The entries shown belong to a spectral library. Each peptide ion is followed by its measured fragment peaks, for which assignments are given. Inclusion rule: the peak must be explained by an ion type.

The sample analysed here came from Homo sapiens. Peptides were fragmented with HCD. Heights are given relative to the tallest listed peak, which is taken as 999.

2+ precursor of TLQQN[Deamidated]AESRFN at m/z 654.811
101.07 365 immonium Q
102.06 115 immonium E
112.09 36 immonium R-NH3
120.08 235 immonium F
133.06 85 y1
187.14 999 a2
215.14 355 b2
242.15 49 int. LQ
257.12 46 int. QQ
436.23 37 y3
444.22 45 int. AESR
506.24 142 y4-NH3
523.26 397 y4
538.74 110 y9-H2O++
635.28 96 y5-NH3
652.30 189 y5
706.31 207 y6-NH3
723.34 402 y6
838.37 401 y7
948.42 42 y8-H2O
949.40 155 y8-NH3
966.43 213 y8
1077.47 49 y9-NH3
Conf.: high, 99%

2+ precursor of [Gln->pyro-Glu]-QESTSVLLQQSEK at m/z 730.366
101.07 103 immonium Q
129.10 256 y1-H2O
130.09 125 y1-NH3
147.11 219 y1
161.09 180 int. ST-CO
171.08 300 int. ST-H2O
189.09 52 int. ST
213.09 53 a2
241.08 150 b2
258.14 93 y2-H2O
300.12 70 a3
310.10 74 b3-H2O
328.11 119 b3
363.18 225 y3
411.15 431 b4-H2O
429.16 319 b4
473.24 69 y4-H2O
474.22 158 y4-NH3
491.25 258 y4
498.18 433 b5-H2O
597.25 324 b6-H2O
601.29 105 y5-H2O
602.27 242 y5-NH3
615.27 128 b6
619.30 281 y5
732.39 745 y6
828.44 51 y7-NH3
845.47 999 y7
944.55 310 y8
1031.57 169 y9
Conf.: high, 99%